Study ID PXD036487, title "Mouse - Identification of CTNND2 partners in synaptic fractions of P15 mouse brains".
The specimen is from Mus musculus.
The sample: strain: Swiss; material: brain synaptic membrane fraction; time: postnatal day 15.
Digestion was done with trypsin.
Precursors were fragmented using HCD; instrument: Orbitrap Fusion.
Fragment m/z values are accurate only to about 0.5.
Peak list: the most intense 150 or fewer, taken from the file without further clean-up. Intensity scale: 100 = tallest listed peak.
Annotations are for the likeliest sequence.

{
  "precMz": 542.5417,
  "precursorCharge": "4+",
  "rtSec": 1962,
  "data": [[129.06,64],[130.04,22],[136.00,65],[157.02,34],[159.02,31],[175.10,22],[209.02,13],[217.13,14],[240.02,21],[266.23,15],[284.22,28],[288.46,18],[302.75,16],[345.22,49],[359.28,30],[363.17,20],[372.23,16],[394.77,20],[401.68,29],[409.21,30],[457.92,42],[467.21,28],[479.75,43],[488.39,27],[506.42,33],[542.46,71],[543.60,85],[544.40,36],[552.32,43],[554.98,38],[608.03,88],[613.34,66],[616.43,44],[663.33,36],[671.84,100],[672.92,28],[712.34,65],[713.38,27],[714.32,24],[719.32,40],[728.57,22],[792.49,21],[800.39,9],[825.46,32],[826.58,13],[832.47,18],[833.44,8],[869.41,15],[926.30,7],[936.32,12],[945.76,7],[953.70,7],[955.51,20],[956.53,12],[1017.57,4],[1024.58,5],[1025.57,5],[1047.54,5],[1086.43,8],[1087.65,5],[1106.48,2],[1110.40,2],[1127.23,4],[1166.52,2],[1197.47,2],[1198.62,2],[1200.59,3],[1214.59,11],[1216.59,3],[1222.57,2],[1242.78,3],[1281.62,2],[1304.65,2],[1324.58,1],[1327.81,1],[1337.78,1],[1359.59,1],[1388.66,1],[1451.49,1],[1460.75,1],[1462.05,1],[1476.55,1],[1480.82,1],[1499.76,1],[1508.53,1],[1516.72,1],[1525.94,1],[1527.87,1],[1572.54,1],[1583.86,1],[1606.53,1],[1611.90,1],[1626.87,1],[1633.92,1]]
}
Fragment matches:
mz,ion
129.06,y1-18
240.02,b2-18
266.23,y2-18
284.22,y2
359.28,b3
363.17,b9(3+) or b6-18(2+)
372.23,b6(2+)
467.21,y4-17
479.75,b8(2+)
608.03,b10(2+)
613.34,y5
671.84,b11(2+)
712.34,y6
713.38,y6 isotope
719.32,b12-18(2+)
728.57,b12(2+)
825.46,y7
826.58,y7 isotope
953.70,y8
955.51,y16(2+)
1086.43,b9
1197.47,b10-17
1198.62,b10-17 isotope
1214.59,b10
1337.78,y11
Rank 1: KETDIRSQQQQLVESLHK (99%)
Modified residues: none | Molecular formula: C91H155N29O32 | Precursor error: -0.7 ppm | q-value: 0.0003 | Taxon: Mus musculus | Observed mass: 2166.138 Da | Stretches of unproven order: K1-E2, D4-R6, E14-L16, H17-K18